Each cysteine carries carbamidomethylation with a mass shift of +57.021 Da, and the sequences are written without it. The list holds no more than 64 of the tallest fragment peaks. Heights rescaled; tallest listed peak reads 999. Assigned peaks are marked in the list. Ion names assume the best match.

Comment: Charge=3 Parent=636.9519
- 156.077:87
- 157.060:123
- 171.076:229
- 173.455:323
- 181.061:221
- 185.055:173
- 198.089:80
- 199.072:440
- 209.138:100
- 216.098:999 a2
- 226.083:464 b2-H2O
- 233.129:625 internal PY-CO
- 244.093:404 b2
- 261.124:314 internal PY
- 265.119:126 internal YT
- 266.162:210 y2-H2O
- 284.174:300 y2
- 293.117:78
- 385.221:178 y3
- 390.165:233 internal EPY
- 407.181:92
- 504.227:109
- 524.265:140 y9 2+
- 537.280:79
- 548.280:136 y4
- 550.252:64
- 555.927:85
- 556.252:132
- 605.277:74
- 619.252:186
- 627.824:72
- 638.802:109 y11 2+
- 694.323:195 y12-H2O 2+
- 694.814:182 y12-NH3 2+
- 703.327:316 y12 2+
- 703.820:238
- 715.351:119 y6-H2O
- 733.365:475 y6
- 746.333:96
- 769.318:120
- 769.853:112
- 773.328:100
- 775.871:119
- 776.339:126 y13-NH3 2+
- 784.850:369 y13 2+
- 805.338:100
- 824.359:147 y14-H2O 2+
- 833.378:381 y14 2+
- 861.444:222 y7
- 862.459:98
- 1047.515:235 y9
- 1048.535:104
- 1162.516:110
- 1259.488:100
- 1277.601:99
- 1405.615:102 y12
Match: NEPYENDGEKGQYTHK (99%)
Monoisotopic mass: 1907.8286 Da; Matched intensity: 63%; Cleavages seen: 10 of 15; Protein match: Phosphatidylinositol transfer protein beta isoform (Pitpnb, P53811); Position in protein: 45-60; Taxon: Mus musculus; Residues the ladder does not order: N1-E2, N6-D7, G8-E9, G11-Q12, H15-K16

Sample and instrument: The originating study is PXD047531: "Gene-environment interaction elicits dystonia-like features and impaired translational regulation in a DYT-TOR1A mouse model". Sample from Mus musculus. Sample conditions: material: cerebral cortex; treatment: naive (no nerve injury); fraction: 5. enzyme=trypsin. Acquisition: HCD on Orbitrap Fusion.